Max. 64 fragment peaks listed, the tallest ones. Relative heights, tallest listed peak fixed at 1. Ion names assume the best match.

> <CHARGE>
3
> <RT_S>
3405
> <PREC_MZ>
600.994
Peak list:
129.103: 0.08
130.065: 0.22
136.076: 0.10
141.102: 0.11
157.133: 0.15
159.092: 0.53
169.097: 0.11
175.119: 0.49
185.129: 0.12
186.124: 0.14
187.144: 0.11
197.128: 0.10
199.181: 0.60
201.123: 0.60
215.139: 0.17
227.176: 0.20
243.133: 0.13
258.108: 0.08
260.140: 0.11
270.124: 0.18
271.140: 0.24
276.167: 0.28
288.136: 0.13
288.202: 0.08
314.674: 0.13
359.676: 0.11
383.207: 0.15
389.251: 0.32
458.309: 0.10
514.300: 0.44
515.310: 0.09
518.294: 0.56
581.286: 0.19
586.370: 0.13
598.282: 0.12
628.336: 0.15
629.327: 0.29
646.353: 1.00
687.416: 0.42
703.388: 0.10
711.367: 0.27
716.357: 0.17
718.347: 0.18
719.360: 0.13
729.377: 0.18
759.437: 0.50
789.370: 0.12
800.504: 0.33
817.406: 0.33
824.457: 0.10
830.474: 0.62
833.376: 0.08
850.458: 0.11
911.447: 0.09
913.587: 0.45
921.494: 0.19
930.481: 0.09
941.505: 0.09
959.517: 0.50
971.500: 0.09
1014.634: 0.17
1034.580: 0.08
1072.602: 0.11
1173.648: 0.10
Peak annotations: 175.119 y1 | 276.167 y2 | 389.251 y3 | 518.294 y4 | 646.353 y5 | 759.437 y6 | 830.474 y7 | 959.517 y8 | 1072.602 y9 | 1173.648 y10 | 227.176 b2 | 628.336 b7 | 729.377 b8 | 971.500 b10 | 186.124 y3-H2O++ | 629.327 y5-NH3 | 314.674 y5-H2O++ | 941.505 y8-H2O | 711.367 b8-H2O | 824.457 b9-H2O | 199.181 a2 | 157.133 int AL-CO | 185.129 int AL | 187.144 int TL-CO | 197.128 int TL-H2O | 215.139 int TL | 243.133 int LE | 258.108 int QE
Ranked matches: {"LIGTGGETLEALQELTR": 0.99}
Modified residues: none | Share of listed intensity explained: 52% | Backbone bonds with an ion: 11 of 16 | Source protein: R3H domain-containing protein (FRAAL6880, Q0RAN8) | Measured neutral mass: 1799.960 Da | Order not fixed by the main ion series: G3-E7
Probable co-eluting peptide: WTLLTQLVAR (2+), giving 288.136 b2 | 458.309 y4 | 514.300 b4 | 586.370 y5 | 687.416 y6 | 800.504 y7 | 913.587 y8 | 1014.634 y9

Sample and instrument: The origin of the sample is Frankia alni ACN14a. Proteins briefly run into SDS-PAGE, excised as a single band, trypsin-digested; peptides analysed by nanoLC-MS/MS on a Q Exactive HF. Conditions of this sample: strain: ACN14a. The enzyme used for digestion was trypsin.